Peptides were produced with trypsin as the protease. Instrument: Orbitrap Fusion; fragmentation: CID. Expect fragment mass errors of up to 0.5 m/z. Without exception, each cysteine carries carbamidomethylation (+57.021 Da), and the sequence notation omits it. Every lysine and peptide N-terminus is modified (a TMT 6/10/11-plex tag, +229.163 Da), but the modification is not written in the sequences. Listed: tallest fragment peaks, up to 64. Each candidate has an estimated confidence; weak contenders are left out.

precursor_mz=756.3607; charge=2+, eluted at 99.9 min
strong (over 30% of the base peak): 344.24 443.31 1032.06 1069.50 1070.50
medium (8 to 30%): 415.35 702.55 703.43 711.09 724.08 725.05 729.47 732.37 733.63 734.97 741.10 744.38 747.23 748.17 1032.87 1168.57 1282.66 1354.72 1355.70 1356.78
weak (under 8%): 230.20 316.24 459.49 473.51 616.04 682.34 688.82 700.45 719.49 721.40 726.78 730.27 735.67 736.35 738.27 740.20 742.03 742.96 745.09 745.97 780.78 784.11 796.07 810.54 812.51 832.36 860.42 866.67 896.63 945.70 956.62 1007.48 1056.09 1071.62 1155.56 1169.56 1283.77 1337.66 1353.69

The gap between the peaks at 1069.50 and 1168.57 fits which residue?
That is a gap of 99.07, so it matches valine (V) (residue mass 99.07).

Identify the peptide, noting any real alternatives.
NVPCCFGCLR, probability 99%

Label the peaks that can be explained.
mz,ion
1069.50,y8+
1070.50,y8+ isotope
443.31,b2+
344.24,b1+
415.35,a2+
747.23,parent-H2O++
1168.57,y9+
316.24,a1+
1169.56,y9+ isotope
860.42,b5+
1007.48,b6+
832.36,a5+
682.34,b4-H2O+
1337.66,b9+
700.45,b4+
812.51,y6+

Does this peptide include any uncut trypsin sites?
It has none.

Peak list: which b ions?
b1, b2, b4, b5, b6 and b9.

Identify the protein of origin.
Adhesion G protein-coupled receptor L4 (ADGRL4, Q9HBW9), residues 681 to 690.

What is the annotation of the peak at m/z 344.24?
That's b1+ at m/z 344.24, in other words the first residue (N), charge 1+.